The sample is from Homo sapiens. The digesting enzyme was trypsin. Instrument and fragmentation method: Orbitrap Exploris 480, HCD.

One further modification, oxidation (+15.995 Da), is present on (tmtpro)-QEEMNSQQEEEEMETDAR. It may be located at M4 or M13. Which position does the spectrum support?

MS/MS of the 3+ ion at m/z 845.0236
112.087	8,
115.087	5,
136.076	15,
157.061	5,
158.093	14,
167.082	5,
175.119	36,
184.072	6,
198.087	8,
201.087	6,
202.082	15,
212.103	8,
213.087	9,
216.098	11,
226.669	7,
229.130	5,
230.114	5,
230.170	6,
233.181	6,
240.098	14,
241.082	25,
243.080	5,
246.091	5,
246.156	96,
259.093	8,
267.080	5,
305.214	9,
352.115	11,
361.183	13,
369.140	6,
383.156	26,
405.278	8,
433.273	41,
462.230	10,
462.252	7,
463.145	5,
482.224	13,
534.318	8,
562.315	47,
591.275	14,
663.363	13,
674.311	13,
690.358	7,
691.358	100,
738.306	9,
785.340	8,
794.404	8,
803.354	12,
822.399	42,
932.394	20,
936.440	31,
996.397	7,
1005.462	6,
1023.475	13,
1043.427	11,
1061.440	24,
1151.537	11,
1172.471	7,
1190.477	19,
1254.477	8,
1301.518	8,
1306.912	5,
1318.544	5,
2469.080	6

It is on M13, making the peptide (tmtpro)-QEEMNSQQEEEEM(ox)ETDAR. The ions b4 at 822.399, b5 at 936.440 and b6 at 1023.475 fit M13 and not M4.

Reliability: 99%
Peak labels:
175.119 y1 +R
246.156 y2 +A
361.183 y3 +D
462.230 y4 +T
591.275 y5 +E
738.306 y6 +M(ox)
996.397 y8 +EE
1254.477 y10 +EE
433.273 b1 +(tmtpro)-Q
562.315 b2 +E
691.358 b3 +E
822.399 b4 +M
936.440 b5 +N
1023.475 b6 +S
1151.537 b7 +Q
158.093 y1-NH3
229.130 y2-NH3
674.311 y6-CH4SO
803.354 y7-CH4SO
932.394 y8-CH4SO
1061.440 y9-CH4SO
1190.477 y10-CH4SO
1318.544 y11-CH4SO
1005.462 b6-H2O
405.278 a1
534.318 a2
663.363 a3
794.404 a4
184.072 internal NS-H2O
198.087 internal SQ-H2O
202.082 internal NS
216.098 internal SQ
241.082 internal EE-H2O
246.091 internal MN
259.093 internal EE
112.087 imm(R-NH3)
305.214 intact tag